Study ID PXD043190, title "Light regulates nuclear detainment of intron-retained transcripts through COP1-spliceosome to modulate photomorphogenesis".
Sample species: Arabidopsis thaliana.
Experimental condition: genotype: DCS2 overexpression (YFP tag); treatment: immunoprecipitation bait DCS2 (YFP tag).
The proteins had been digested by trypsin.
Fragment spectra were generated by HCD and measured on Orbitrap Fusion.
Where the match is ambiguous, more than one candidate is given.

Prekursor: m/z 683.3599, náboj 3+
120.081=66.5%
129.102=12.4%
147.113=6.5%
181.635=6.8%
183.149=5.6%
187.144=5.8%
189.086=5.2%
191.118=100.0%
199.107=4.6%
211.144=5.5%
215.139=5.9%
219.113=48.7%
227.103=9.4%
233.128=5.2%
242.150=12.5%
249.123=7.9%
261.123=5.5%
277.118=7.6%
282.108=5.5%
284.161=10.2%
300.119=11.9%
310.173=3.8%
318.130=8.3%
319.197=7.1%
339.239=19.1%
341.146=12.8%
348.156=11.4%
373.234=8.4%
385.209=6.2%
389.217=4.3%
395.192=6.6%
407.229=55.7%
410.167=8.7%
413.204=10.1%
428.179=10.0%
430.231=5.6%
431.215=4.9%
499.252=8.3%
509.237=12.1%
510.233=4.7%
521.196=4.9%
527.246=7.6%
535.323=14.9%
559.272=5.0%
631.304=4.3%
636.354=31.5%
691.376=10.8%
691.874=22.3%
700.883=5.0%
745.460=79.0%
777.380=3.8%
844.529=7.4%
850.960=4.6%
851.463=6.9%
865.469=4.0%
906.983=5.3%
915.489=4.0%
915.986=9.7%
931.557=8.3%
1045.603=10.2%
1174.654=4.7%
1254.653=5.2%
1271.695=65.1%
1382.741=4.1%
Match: AFESTLQPENSVPIKPYK - confident
Modified residues: none
Monoisotopic mass: 2047.0626 Da
Cleavages seen: 12 of 17
Measured neutral mass: 2047.058 Da
Specificity: one end was not made by the enzyme
Residues whose order the peaks leave open: A1-F2, S4-Q7, P13-I14
Marked peaks: 120.081 = imm(F), 129.102 = y1-H2O, 147.113 = y1, 183.149 = int. PI-CO, 187.144 = int. TL-CO, 189.086 = int. ST, 191.118 = a2, 199.107 = int. PE-CO, 211.144 = int. PI, 215.139 = int. TL, 219.113 = b2, 227.103 = int. PE, 233.128 = int. PY-CO, 242.150 = int. LQ, 249.123 = int. FE-CO, 261.123 = int. PY, 277.118 = int. FE, 284.161 = int. SVP, 300.119 = int. EST-H2O, 310.173 = y2, 318.130 = int. EST, 339.239 = int. PIK, 341.146 = int. PEN, 348.156 = b3, 373.234 = y6^2, 389.217 = y3-H2O, 407.229 = y3, 428.179 = int. PENS, 430.231 = int. STLQ, 431.215 = int. ESTL, 527.246 = int. PENSV, 535.323 = y4, 631.304 = b6-H2O, 636.354 = y11^2, 691.376 = y12-H2O^2, 691.874 = y12-NH3^2, 745.460 = y6, 777.380 = b7, 844.529 = y7, 850.960 = y15^2, 851.463 = y15^2 iso1, 915.489 = y16^2, 931.557 = y8, 1045.603 = y9, 1174.654 = y10, 1271.695 = y11, 1382.741 = y12-NH3